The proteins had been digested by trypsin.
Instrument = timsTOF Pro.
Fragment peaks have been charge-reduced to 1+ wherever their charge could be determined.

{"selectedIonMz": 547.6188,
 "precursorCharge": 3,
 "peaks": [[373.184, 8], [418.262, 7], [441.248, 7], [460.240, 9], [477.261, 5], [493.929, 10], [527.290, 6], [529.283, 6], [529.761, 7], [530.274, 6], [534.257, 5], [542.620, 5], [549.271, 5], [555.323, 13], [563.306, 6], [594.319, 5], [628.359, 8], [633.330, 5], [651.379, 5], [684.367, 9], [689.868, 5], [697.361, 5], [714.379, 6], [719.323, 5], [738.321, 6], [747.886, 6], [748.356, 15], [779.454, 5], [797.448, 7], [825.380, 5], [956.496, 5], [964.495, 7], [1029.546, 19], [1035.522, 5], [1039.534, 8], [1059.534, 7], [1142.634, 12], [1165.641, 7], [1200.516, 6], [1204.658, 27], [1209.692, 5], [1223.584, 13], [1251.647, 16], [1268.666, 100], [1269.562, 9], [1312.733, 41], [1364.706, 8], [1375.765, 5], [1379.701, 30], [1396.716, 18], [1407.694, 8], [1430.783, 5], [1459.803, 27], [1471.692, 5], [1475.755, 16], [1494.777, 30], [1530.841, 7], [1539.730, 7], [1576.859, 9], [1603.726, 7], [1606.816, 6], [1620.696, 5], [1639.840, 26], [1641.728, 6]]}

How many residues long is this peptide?
14 amino acid residues.

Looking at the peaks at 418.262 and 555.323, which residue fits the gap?
The step is 137.061; histidine (H) has residue mass 137.059 and matches it.

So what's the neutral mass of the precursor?
By the relation M = (m/z − 1.00728) × 3, M is 1639.835 Da.

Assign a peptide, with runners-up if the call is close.
FPQPLNM[Oxidation]LEHLASK
Certainty: near certain, 99%

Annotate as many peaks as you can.
b3	373.184
y4	418.262
y9(2+)	529.761
y5	555.323
y6	684.367
y12-H2O(2+)	689.868
b6	697.361
y7	797.448
y11-CH4SO	1204.658
b10	1223.584
y11-NH3	1251.647
y11	1268.666
y12-NH3	1379.701
y12	1396.716
b12	1407.694
y13-H2O	1475.755

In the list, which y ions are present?
y4, y5, y6, y7, y9, y11 and y12.